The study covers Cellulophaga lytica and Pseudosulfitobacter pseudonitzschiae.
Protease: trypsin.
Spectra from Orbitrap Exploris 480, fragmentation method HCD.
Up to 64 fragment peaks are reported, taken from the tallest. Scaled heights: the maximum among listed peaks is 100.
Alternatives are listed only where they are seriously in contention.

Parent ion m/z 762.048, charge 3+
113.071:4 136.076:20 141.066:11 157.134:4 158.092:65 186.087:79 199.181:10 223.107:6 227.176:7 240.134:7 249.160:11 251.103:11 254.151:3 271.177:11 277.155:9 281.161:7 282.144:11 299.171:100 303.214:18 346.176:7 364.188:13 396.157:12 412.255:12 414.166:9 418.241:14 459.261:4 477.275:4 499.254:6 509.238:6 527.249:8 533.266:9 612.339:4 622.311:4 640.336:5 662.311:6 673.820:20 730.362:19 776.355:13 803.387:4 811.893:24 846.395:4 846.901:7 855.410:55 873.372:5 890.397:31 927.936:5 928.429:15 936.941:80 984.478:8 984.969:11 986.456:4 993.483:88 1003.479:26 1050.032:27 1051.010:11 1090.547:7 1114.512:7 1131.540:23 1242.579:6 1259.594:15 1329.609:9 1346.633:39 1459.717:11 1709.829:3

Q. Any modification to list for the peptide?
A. None to report.

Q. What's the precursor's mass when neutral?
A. 2283.122 Da, from (m/z − 1.00728) × 3.

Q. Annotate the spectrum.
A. 303.214 [y2 +RK], 418.241 [y3 +D], 533.266 [y4 +D], 662.311 [y5 +E], 776.355 [y6 +N], 890.397 [y7 +N], 1003.479 [y8 +L], 1131.540 [y9 +Q], 1259.594 [y10 +Q], 1346.633 [y11 +S], 673.820 [y11^2+], 1459.717 [y12 +L], 730.362 [y12^2+], 811.893 [y13^2+ +Y], 855.410 [y14^2+ +S], 936.941 [y15^2+ +Y], 993.483 [y16^2+ +L], 1050.032 [y17^2+ +I], 186.087 [b2 +NA], 299.171 [b3 +I], 412.255 [b4 +L], 873.372 [y7-NH3], 986.456 [y8-NH3], 1114.512 [y9-NH3], 1242.579 [y10-NH3], 1329.609 [y11-NH3], 803.387 [y13-NH3^2+], 846.395 [y14-H2O^2+], 846.901 [y14-NH3^2+], 927.936 [y15-H2O^2+], 928.429 [y15-NH3^2+], 984.478 [y16-H2O^2+], 984.969 [y16-NH3^2+], 281.161 [b3-H2O], 282.144 [b3-NH3], 158.092 [a2], 271.177 [a3], 199.181 [internal IL-CO], 223.107 [internal YS-CO], 227.176 [internal IL], 249.160 [internal LY-CO], 251.103 [internal YS], 277.155 [internal LY], 346.176 [internal LYS-H2O], 364.188 [internal LYS], 396.157 [internal YSY-H2O], 414.166 [internal YSY], 477.275 [internal ILYS], 527.249 [internal LYSY], 136.076 [immonium Y]

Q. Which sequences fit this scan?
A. NAILYSYLSQQLNNEDDRK (high, 99%)

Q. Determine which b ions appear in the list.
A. b2, b3 and b4.

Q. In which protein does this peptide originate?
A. TonB-dependent receptor plug (Celly_2491, F0RI27, Cellulophaga lytica), residues 409 to 427.